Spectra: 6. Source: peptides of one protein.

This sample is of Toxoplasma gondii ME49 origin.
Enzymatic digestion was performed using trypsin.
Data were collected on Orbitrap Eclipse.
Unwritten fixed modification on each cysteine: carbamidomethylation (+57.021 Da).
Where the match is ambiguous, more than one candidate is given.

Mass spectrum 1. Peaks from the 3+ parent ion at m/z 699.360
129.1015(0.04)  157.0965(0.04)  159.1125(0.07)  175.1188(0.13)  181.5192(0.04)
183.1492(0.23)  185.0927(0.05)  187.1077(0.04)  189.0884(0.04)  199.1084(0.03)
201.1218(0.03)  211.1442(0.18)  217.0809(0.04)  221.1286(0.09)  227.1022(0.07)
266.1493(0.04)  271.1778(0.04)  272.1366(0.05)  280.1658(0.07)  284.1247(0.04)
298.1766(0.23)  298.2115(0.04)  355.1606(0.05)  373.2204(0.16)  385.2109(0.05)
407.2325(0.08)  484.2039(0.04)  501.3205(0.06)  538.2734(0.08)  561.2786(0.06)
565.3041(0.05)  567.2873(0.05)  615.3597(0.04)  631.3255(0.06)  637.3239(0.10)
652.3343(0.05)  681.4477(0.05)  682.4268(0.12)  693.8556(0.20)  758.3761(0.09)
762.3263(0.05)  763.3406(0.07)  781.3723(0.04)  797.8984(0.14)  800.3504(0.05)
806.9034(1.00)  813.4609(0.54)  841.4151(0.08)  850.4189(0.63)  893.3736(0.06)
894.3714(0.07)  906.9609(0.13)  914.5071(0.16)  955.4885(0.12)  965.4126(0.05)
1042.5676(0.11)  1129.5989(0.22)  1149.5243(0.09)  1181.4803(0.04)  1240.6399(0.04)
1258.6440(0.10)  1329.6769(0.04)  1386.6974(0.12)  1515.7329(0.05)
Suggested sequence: VSPLSPEGAESQTPTNKPTR [99%]
Peak assignments: 157.0965 [internal SP-CO]; 159.1125 [a2]; 175.1188 [y1]; 183.1492 [internal PL-CO]; 185.0927 [internal SP]; 187.1077 [b2]; 189.0884 [internal ES-CO]; 199.1084 [internal TP]; 211.1442 [internal PL]; 217.0809 [internal ES]; 227.1022 [internal PE]; 266.1493 [b3-H2O]; 280.1658 [internal SPL-H2O]; 284.1247 [internal PEG]; 298.1766 [internal SPL]; 355.1606 [internal PEGA]; 373.2204 [y3]; 385.2109 [internal SPLS]; 407.2325 [y7 2+]; 484.2039 [internal PEGAE]; 501.3205 [y4]; 565.3041 [y10 2+]; 615.3597 [y5]; 637.3239 [y18 3+]; 693.8556 [y13 2+]; 758.3761 [y14 2+]; 797.8984 [y15-H2O 2+]; 806.9034 [y15 2+]; 813.4609 [y7]; 841.4151 [y16-H2O 2+]; 850.4189 [y16 2+]; 906.9609 [y17 2+]; 914.5071 [y8]; 955.4885 [y18 2+]; 1042.5676 [y9]; 1129.5989 [y10]; 1240.6399 [y11-H2O]; 1258.6440 [y11]; 1329.6769 [y12]; 1386.6974 [y13]; 1515.7329 [y14]

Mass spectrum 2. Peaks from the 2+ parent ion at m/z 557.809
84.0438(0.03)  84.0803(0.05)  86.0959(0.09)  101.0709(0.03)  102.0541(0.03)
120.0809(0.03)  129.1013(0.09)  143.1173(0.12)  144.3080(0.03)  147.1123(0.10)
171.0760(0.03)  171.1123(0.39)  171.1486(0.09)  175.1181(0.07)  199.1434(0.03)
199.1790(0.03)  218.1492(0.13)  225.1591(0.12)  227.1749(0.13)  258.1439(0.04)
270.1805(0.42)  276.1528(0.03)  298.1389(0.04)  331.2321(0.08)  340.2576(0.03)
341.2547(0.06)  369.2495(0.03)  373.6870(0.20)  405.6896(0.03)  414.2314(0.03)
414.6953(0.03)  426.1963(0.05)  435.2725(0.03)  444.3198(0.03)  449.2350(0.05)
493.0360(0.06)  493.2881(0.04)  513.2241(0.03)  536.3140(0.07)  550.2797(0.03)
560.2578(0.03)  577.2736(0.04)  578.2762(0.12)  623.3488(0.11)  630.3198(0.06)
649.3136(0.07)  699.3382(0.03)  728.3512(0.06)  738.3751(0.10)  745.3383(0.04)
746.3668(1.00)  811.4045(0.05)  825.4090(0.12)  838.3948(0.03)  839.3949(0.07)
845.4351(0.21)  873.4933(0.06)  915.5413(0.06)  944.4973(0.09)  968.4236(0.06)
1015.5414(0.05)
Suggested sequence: VAVVPAEQSSK [99%]
Peak assignments: 84.0438 [immonium E-H2O]; 84.0803 [immonium K-NH3]; 101.0709 [immonium Q]; 102.0541 [immonium E]; 129.1013 [y1-H2O]; 143.1173 [a2]; 147.1123 [y1]; 171.1123 [b2]; 171.1486 [internal VV-CO]; 199.1434 [internal VV]; 270.1805 [b3]; 298.1389 [internal PAE]; 341.2547 [a4]; 369.2495 [b4]; 373.6870 [y7 2+]; 426.1963 [internal PAEQ]; 449.2350 [y4]; 578.2762 [y5]; 649.3136 [y6]; 728.3512 [y7-H2O]; 746.3668 [y7]; 845.4351 [y8]; 944.4973 [y9]; 1015.5414 [y10]

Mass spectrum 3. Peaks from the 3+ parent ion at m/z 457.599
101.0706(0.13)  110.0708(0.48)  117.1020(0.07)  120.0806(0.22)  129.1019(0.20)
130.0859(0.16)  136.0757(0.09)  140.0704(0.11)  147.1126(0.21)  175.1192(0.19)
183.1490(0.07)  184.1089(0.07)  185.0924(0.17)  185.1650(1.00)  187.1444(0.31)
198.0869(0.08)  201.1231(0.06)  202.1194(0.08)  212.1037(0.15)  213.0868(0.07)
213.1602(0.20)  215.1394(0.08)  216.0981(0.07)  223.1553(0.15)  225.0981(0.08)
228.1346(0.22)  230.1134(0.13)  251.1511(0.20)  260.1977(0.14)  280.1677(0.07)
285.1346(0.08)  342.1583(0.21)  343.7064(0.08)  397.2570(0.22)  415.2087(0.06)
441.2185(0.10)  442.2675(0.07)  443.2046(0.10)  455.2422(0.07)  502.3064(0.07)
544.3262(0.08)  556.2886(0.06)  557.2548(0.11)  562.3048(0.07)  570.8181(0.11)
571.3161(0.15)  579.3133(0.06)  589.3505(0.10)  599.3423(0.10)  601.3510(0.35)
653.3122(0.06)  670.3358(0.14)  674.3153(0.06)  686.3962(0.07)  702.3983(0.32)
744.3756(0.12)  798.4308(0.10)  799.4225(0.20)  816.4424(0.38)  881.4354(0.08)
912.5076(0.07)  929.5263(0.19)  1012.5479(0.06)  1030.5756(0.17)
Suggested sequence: LVQTLNTGFHIK [99%]
Peak assignments: 101.0706 [immonium Q]; 110.0708 [immonium H]; 120.0806 [immonium F]; 129.1019 [y1-H2O]; 130.0859 [y1-NH3]; 147.1126 [y1]; 185.1650 [a2]; 187.1444 [internal TL-CO]; 198.0869 [internal NT-H2O]; 202.1194 [internal QT-CO]; 212.1037 [internal QT-H2O]; 213.1602 [b2]; 215.1394 [internal TL]; 216.0981 [internal NT]; 223.1553 [internal HI-CO]; 228.1346 [internal VQ]; 230.1134 [internal QT]; 251.1511 [internal HI]; 260.1977 [y2]; 285.1346 [internal FH]; 342.1583 [internal GFH]; 397.2570 [y3]; 442.2675 [b4]; 443.2046 [internal TGFH]; 455.2422 [internal GFHI]; 544.3262 [y4]; 556.2886 [b10 2+]; 570.8181 [y10-H2O 2+]; 571.3161 [y10-H2O 2+ iso1]; 601.3510 [y5]; 702.3983 [y6]; 798.4308 [y7-H2O]; 799.4225 [y7-NH3]; 816.4424 [y7]; 912.5076 [y8-NH3]; 929.5263 [y8]; 1012.5479 [y9-H2O]; 1030.5756 [y9]

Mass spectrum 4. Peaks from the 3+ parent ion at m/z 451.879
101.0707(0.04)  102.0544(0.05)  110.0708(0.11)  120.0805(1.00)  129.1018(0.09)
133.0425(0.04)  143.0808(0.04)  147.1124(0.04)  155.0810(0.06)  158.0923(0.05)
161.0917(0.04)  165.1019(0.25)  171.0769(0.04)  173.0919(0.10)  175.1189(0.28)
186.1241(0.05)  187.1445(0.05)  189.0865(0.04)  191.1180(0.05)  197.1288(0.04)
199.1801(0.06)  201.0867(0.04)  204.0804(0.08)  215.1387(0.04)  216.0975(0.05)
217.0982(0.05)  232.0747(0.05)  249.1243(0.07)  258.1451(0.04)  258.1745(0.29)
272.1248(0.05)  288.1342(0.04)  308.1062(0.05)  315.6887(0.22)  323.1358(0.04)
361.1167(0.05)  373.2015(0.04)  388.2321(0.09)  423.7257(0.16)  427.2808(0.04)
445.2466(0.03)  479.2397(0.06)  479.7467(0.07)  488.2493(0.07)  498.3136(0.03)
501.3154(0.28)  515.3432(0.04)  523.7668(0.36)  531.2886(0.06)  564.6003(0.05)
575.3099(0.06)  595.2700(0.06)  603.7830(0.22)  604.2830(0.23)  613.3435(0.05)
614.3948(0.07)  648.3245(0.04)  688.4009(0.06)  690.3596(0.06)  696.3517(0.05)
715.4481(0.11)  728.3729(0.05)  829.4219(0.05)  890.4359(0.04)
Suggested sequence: FCAETDDALRR [99%]
Peak assignments: 102.0544 [immonium E]; 120.0805 [immonium F]; 133.0425 [immonium C(cam)]; 158.0923 [y1-NH3]; 173.0919 [internal AE-CO]; 175.1189 [y1]; 201.0867 [internal AE]; 204.0804 [internal CA-CO]; 232.0747 [internal CA]; 258.1745 [y4 2+]; 308.1062 [b2]; 315.6887 [y5 2+]; 361.1167 [internal CAE]; 373.2015 [y6 2+]; 423.7257 [y7 2+]; 427.2808 [y3-NH3]; 479.2397 [y8-H2O 2+]; 488.2493 [y8 2+]; 498.3136 [y4-NH3]; 515.3432 [y4]; 523.7668 [y9 2+]; 595.2700 [y10-NH3 2+]; 603.7830 [y10 2+]; 604.2830 [y10 2+ iso1]; 613.3435 [y5-NH3]; 728.3729 [y6-NH3]; 829.4219 [y7-NH3]

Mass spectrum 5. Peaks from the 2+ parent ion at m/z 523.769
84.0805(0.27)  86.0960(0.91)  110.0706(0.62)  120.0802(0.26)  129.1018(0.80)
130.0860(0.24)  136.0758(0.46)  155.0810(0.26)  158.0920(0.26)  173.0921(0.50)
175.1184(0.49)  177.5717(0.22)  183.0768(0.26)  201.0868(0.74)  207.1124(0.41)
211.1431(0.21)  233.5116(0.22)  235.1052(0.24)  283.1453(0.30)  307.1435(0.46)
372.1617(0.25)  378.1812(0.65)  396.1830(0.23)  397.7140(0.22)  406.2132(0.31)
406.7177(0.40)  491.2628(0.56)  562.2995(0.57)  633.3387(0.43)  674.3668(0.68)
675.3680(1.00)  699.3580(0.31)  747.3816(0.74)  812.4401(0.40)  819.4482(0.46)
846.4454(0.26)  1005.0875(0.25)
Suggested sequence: EAVNAAIACK [99%]
Peak assignments: 84.0805 [immonium K-NH3]; 86.0960 [immonium L/I]; 129.1018 [y1-H2O]; 130.0860 [y1-NH3]; 173.0921 [a2]; 183.0768 [b2-H2O]; 201.0868 [b2]; 307.1435 [y2]; 378.1812 [y3]; 396.1830 [b4-H2O]; 491.2628 [y4]; 562.2995 [y5]; 633.3387 [y6]; 747.3816 [y7]; 846.4454 [y8]

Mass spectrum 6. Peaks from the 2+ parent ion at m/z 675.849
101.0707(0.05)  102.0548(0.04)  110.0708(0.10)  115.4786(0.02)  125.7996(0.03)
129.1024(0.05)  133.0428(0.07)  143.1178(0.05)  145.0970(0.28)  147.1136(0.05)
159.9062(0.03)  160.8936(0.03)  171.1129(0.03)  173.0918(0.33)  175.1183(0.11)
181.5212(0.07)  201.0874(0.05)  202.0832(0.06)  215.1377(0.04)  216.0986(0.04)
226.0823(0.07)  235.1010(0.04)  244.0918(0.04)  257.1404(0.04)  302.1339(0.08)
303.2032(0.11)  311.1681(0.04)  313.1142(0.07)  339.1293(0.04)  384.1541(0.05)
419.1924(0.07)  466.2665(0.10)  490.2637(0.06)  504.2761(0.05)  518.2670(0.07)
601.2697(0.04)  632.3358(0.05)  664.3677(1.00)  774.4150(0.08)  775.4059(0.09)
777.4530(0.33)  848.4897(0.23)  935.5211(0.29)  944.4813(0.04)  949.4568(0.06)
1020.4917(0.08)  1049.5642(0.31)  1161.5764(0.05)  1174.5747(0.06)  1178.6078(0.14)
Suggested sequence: TAENSALPTYGVK [99%]
Peak assignments: 102.0548 [immonium E]; 129.1024 [y1-H2O]; 145.0970 [a2]; 147.1136 [y1]; 173.0918 [b2]; 201.0874 [internal AE]; 202.0832 [internal NS]; 216.0986 [internal EN-CO]; 226.0823 [internal EN-H2O]; 244.0918 [internal EN]; 302.1339 [b3]; 303.2032 [y3]; 419.1924 [internal PTYG]; 466.2665 [y4]; 664.3677 [y6]; 777.4530 [y7]; 848.4897 [y8]; 935.5211 [y9]; 1049.5642 [y10]; 1161.5764 [y11-NH3]; 1178.6078 [y11]

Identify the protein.
SWI2/SNF2 Brahma-like putative (TGME49_278440, S8GAJ1).